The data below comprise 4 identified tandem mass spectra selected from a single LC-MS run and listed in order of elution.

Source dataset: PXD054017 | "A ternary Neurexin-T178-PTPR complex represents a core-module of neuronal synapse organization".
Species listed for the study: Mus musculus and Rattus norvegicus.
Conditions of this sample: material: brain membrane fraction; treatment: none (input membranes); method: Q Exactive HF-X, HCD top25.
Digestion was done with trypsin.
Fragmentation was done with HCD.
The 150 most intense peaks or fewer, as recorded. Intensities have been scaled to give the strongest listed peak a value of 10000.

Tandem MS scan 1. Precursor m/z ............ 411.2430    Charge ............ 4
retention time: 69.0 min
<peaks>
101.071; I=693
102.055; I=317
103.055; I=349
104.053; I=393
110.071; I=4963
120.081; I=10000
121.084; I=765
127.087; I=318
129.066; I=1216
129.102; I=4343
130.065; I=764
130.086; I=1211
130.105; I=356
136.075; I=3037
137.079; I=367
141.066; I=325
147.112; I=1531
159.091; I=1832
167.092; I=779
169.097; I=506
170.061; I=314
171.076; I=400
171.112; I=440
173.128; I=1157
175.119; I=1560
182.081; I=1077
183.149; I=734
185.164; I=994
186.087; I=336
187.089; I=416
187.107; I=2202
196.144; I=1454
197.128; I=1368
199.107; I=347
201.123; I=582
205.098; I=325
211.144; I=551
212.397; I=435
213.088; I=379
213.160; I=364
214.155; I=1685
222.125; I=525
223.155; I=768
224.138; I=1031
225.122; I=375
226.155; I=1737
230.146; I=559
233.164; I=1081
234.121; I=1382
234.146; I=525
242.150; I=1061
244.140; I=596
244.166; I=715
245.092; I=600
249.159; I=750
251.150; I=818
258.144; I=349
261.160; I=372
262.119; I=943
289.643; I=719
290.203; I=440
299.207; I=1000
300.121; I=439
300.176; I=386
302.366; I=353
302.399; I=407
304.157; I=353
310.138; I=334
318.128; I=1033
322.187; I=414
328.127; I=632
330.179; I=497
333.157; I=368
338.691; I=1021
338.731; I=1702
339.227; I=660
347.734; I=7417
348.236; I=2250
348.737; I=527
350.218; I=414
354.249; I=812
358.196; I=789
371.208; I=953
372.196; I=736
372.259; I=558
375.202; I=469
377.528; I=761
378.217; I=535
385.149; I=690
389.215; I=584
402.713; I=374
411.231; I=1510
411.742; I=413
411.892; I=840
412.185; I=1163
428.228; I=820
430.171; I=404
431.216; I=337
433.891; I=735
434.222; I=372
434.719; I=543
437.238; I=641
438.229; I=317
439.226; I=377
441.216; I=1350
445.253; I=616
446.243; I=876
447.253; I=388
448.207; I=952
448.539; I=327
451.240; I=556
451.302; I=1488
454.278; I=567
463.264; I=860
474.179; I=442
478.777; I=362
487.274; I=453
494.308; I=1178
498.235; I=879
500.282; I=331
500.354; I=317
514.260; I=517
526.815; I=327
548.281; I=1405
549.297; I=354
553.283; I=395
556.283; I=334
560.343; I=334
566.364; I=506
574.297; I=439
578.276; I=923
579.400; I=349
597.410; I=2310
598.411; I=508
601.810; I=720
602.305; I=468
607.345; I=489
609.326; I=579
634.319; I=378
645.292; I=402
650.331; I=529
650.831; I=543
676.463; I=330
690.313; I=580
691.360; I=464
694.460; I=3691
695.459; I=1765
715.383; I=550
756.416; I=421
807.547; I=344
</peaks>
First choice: QIFGQNFIPPKKPK
Est. probability: 99%
Monoisotopic mass: 1640.9402 Da
Bonds covered: 11 of 13
Residues whose order the peaks leave open: Q1-I2, N6-F7
Explained peaks: a1 = 101.071, imm. F = 120.081, imm. F isotope = 121.084, y1-H2O = 129.102, y1-NH3 = 130.086, y1-H2O isotope = 130.105, y1 = 147.112, a2 = 214.155, b2-H2O = 224.138, b2-NH3 = 225.122, y2-H2O = 226.155, b2 = 242.150, y2 = 244.166, y5 2+ = 299.207, int. FGQ = 333.157, y6 2+ = 347.734, y6 2+ isotope = 348.236, y6 2+ 2nd isotope = 348.737, y3-H2O = 354.249, b3-H2O = 371.208, y3 = 372.259, int. NFI = 375.202, b3 = 389.215, b4-H2O = 428.228, b4 = 446.243, b4 isotope = 447.253, int. PPKK = 451.302, y4 = 500.354, b5-H2O = 556.283, b5 = 574.297, y5 = 597.410, y5 isotope = 598.411, y6 = 694.460, y6 isotope = 695.459, y7 = 807.547

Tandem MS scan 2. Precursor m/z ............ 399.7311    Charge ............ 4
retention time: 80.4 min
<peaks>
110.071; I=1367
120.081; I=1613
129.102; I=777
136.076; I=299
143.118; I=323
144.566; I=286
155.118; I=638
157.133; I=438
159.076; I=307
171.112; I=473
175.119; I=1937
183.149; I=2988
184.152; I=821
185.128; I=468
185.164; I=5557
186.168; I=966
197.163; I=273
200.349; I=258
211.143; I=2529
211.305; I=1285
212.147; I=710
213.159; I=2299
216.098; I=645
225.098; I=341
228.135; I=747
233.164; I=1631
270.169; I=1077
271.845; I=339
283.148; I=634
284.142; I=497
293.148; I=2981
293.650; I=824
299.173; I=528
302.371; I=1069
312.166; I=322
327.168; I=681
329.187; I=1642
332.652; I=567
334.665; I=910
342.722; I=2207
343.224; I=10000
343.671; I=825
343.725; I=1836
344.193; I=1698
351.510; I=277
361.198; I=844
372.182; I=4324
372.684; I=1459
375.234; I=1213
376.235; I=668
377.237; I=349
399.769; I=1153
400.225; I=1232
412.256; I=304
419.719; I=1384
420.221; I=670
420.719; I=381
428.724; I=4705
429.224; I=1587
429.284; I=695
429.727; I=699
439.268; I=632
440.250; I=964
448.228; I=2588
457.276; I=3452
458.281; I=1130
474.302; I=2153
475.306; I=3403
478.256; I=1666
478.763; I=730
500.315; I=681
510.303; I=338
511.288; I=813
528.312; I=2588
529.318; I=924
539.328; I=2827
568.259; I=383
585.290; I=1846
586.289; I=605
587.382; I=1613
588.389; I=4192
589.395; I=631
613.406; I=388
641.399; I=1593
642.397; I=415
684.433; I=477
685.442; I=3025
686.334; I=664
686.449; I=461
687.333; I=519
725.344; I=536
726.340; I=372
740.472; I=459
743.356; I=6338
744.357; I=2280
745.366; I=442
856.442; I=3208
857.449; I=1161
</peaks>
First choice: KTNLALVIGTHSWR
Est. probability: 99%
Monoisotopic mass: 1594.8944 Da
Bonds covered: 11 of 13
Residues whose order the peaks leave open: K1-N3
Explained peaks: imm. H = 110.071, int. IG-CO = 143.118, int. LA-CO = 157.133, int. GT = 159.076, int. IG = 171.112, y1 = 175.119, int. LA = 185.128, int. LV-CO = 185.164, int. LV-CO isotope = 186.168, int. LV = 213.159, int. TN = 216.098, int. HS = 225.098, int. NL = 228.135, y4-H2O 2+ = 284.142, y4 2+ = 293.148, y4 2+ isotope = 293.650, int. NLA = 299.173, b3-NH3 = 327.168, int. TNL = 329.187, y5-H2O 2+ = 334.665, y5 2+ = 343.671, b3 = 344.193, y2 = 361.198, y6 2+ = 372.182, y6 2+ isotope = 372.684, int. NLAL = 412.256, y7-H2O 2+ = 419.719, y7-H2O 2+ isotope = 420.221, y7-H2O 2+ 2nd isotope = 420.719, y7 2+ = 428.724, y7 2+ isotope = 429.224, a4 = 429.284, y7 2+ 2nd isotope = 429.727, b4-H2O = 439.268, b4-NH3 = 440.250, y3 = 448.228, b4 = 457.276, b4 isotope = 458.281, y8 2+ = 478.256, y8 2+ isotope = 478.763, a5 = 500.315, b5-H2O = 510.303, b5-NH3 = 511.288, b5 = 528.312, b5 isotope = 529.318, y4-NH3 = 568.259, y4 = 585.290, y4 isotope = 586.289, a6 = 613.406, b6 = 641.399, b6 isotope = 642.397, y5 = 686.334, y5 isotope = 687.333, y6-H2O = 725.344, y6-H2O isotope = 726.340, b7 = 740.472, y6 = 743.356, y6 isotope = 744.357, y6 2nd isotope = 745.366, y7 = 856.442, y7 isotope = 857.449

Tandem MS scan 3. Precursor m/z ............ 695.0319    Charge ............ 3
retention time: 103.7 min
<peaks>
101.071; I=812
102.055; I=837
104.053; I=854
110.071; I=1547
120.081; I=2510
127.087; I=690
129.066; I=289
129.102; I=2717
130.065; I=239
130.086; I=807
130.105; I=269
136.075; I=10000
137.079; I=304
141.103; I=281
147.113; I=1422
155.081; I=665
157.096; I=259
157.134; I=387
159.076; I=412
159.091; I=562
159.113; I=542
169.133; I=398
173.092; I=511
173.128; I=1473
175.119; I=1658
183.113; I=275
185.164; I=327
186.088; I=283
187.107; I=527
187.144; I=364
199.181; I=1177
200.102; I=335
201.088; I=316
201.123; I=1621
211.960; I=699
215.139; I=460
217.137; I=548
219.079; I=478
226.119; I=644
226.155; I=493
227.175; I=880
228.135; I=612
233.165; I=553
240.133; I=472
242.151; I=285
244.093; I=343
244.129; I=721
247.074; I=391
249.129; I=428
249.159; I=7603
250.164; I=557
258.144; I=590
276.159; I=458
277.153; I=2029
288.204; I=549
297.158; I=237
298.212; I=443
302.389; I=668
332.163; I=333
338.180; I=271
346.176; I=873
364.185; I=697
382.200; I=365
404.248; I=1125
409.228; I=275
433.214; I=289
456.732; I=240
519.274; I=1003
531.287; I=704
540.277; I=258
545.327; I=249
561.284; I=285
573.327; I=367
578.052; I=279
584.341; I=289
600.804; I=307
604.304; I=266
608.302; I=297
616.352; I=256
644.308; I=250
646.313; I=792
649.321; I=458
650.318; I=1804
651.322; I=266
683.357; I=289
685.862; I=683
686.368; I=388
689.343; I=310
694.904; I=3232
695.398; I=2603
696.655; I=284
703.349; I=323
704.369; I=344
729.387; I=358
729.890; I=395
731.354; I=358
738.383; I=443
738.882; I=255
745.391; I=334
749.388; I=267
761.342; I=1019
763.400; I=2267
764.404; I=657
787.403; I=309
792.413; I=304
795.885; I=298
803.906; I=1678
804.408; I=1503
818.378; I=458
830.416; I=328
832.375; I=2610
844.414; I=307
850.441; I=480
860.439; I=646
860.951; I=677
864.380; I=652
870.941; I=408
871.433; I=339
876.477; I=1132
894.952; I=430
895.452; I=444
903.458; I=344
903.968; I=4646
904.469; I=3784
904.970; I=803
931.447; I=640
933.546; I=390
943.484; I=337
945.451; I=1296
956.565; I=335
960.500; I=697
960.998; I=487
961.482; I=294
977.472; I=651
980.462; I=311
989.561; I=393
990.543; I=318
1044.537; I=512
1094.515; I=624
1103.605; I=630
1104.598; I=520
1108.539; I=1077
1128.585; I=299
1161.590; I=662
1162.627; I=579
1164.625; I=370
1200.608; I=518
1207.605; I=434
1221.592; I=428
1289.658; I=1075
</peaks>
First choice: YLSLMEDKNLLLMDKEK
Est. probability: 99%
Monoisotopic mass: 2082.0741 Da
Bonds covered: 15 of 16
Residues whose order the peaks leave open: E6-D7
Explained peaks: imm. E = 102.055, imm. M = 104.053, y1-H2O = 129.102, y2-NH3 2+ = 130.065, y1-NH3 = 130.086, y1-H2O isotope = 130.105, imm. Y = 136.075, imm. Y isotope = 137.079, y1 = 147.113, int. LS-CO = 173.128, int. LS-H2O = 183.113, int. LL-CO = 199.181, int. LS = 201.123, int. MD-CO = 219.079, int. LL = 227.175, int. NL = 228.135, int. DK = 244.129, int. MD = 247.074, a2 = 249.159, a2 isotope = 250.164, y2-H2O = 258.144, y2 = 276.159, b2 = 277.153, int. SLM = 332.163, b3-H2O = 346.176, b3 = 364.185, y6 2+ = 382.200, y3 = 404.248, y4 = 519.274, b10 2+ = 604.304, b5 = 608.302, y10 2+ = 616.352, y5 = 650.318, y5 isotope = 651.322, prec-NH3 3+ = 689.343, y12-H2O 2+ = 729.387, y12-NH3 2+ = 729.890, y12 2+ = 738.383, y12 2+ isotope = 738.882, y6-H2O = 745.391, y6 = 763.400, y6 isotope = 764.404, y13 2+ = 803.906, y13 2+ isotope = 804.408, y14 2+ = 860.439, y14 2+ isotope = 860.951, y7 = 876.477, y15-H2O 2+ = 894.952, y15-H2O 2+ isotope = 895.452, y15 2+ = 903.968, y15 2+ isotope = 904.469, y15 2+ 2nd isotope = 904.970, y16 2+ = 960.500, y16 2+ isotope = 960.998, b8 = 980.462, y8 = 989.561, b9 = 1094.515, y9 = 1103.605, y9 isotope = 1104.598, b10 = 1207.605
Probably co-isolated: AEGSEYQVLYIADDNEIR/3 at m/z 695.66, with y1 = 175.119, b2 = 201.088, y2 = 288.204, y4 = 531.287, y5 = 646.313, y6 = 761.342, y7 = 832.375, b8 = 864.380, y8 = 945.451, y10 = 1221.592

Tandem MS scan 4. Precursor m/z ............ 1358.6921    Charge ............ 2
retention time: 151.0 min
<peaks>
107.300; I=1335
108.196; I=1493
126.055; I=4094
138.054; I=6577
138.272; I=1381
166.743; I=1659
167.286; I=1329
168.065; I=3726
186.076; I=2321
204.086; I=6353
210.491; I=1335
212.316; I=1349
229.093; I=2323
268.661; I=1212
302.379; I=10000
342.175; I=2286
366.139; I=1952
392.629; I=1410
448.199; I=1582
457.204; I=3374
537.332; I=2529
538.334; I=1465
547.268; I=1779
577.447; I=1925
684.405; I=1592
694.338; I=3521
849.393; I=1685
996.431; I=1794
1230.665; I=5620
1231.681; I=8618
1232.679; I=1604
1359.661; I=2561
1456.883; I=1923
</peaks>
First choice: NNIDVFYFSC(+57.02)LIPLNVLFVEDGK
Est. probability: 90%
Monoisotopic mass: 2715.3618 Da
Bonds covered: 7 of 22
Residues whose order the peaks leave open: V5-I12, P13-L17, E20-K23
Explained peaks: b2 = 229.093, b3 = 342.175, y4 = 448.199, b4 = 457.204, int. PLNVL = 537.332, int. PLNVL isotope = 538.334, y5 = 547.268, int. PLNVLF = 684.405, y6 = 694.338, b8-NH3 = 996.431, y11 = 1230.665